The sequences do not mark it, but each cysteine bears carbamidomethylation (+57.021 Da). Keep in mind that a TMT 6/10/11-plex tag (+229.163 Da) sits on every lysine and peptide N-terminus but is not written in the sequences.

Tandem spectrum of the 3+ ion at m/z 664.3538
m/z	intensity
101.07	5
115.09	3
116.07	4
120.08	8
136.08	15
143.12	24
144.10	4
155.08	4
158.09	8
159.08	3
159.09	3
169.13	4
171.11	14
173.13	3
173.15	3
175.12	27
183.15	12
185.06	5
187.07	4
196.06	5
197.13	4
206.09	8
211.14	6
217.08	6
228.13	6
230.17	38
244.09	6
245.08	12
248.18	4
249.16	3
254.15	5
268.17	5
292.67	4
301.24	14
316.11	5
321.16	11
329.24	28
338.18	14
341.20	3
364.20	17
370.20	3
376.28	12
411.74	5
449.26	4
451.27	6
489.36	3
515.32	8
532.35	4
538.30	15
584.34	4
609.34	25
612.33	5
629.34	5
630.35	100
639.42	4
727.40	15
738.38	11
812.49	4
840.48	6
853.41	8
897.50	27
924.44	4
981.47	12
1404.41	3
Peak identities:
- b_3, 630.35
- tag ion, 230.17
- b_1, 329.24
- y_1, 175.12
- b_6, 897.50
- y_5, 609.34
- LG-CO internal, 143.12
- imm. Y, 136.08
- b_4, 727.40
- y_4, 538.30
- y_2, 338.18
- a_1, 301.24
- LG internal, 171.11
- PL-CO internal, 183.15
- y_9, 981.47
- DE internal, 245.08
- y_6, 738.38
- y_2-NH3, 321.16
- y_1-NH3, 158.09
- y_7, 853.41
- b_2, 515.32
- b_5, 840.48
- GLG internal, 228.13
- GAD internal, 244.09
- y_3, 451.27
- DE-CO internal, 217.08
- PL internal, 211.14
- PLG internal, 268.17
- ADE internal, 316.11
- b_3-H2O, 612.33
- y_8, 924.44
- a_5, 812.49
- AD internal, 187.07
- AS internal, 159.08
- imm. W, 159.09
Peptide: VWDPLGLGADEASLYR
P(correct): 0.99
Mods: only the fixed ones; Molecular formula: C88[13C]4H140N21[15N]O27; Share of listed intensity explained: 78%; Measured neutral mass: 1990.040 Da

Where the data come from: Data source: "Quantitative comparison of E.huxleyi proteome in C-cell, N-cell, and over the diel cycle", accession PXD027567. Material from Emiliania huxleyi was analysed. For digestion, trypsin was used. Instrument used: Q Exactive HF. Fragmentation used: HCD.